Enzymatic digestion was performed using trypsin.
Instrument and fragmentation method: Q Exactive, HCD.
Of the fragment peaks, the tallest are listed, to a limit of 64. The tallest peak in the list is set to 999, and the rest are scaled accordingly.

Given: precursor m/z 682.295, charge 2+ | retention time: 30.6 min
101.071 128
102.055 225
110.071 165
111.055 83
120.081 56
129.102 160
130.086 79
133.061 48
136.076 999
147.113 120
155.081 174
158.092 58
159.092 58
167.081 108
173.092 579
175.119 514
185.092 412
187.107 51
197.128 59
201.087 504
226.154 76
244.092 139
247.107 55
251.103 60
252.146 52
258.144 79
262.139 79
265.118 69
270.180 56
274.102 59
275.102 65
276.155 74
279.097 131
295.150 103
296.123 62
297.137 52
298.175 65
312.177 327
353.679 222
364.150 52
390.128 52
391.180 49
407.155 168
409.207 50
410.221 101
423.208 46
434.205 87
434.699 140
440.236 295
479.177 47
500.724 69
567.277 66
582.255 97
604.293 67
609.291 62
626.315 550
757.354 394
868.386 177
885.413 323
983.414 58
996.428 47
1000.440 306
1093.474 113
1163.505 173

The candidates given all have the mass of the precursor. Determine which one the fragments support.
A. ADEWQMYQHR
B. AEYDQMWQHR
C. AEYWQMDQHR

Selected: B, AEYDQMWQHR.

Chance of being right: 99%
Assignments: 101.071: immonium Q, 102.055: immonium E, 110.071: immonium H, 136.076: immonium Y, 158.092: y1-NH3, 159.092: immonium W, 173.092: a2, 175.119: y1, 201.087: b2, 244.092: internal-DQ, 251.103: internal-YD-CO, 279.097: internal-YD, 295.150: y2-NH3, 312.177: y2, 364.150: b3, 407.155: internal-YDQ, 423.208: y3-NH3, 434.699: y6-NH3++, 440.236: y3, 479.177: b4, 500.724: y7++, 582.255: y8++, 609.291: y4-NH3, 626.315: y4, 757.354: y5, 868.386: y6-NH3, 885.413: y6, 983.414: y7-NH3, 1000.440: y7, 1163.505: y8